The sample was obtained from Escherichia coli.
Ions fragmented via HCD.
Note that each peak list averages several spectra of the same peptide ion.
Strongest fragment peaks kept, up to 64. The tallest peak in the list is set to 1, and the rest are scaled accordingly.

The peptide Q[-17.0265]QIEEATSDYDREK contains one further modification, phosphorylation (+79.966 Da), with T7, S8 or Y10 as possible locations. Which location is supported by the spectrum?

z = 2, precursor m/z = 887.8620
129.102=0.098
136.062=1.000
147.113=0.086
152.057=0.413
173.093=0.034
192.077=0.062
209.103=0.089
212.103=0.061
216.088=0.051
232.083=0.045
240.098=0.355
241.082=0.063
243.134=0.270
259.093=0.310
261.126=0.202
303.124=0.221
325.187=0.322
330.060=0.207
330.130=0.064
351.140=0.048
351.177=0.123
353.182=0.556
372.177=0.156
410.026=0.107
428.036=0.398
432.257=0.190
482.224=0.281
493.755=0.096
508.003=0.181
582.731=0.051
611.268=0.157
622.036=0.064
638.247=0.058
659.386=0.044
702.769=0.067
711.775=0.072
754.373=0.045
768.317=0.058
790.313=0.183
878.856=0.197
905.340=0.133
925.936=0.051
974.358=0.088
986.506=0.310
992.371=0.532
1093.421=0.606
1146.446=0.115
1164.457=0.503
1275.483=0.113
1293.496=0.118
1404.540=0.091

The modified site is Y10, giving Q[-17.0265]QIEEATSDY[+79.9663]DREK. Putting the modification on Y10 matches y5 at 790.313 and y6 at 905.340; putting it on S8 does not. The fragment evidence, y5 at 790.313, y6 at 905.340 and y7 at 992.371, agrees with Y10 but not with T7.

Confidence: 99%
Ions assigned:
129.10: y1-18
147.11: y1
173.09: int(AT)
212.10: a2
240.10: b2
241.08: int(EE-18)
243.13: int(IE)
259.09: int(EE)
325.19: a3
330.13: int(EEA)
353.18: b3
372.18: int(IEE)
432.26: y3
482.22: b4
582.73: y9^2
611.27: b5
638.25: y10-18^2
702.77: y11-18^2
711.78: y11^2
768.32: y12^2
790.31: y5
878.86: p-18^2
905.34: y6
974.36: y7-18
992.37: y7
1093.42: y8
1146.45: y9-18
1164.46: y9
1275.48: y10-18
1293.50: y10
1404.54: y11-18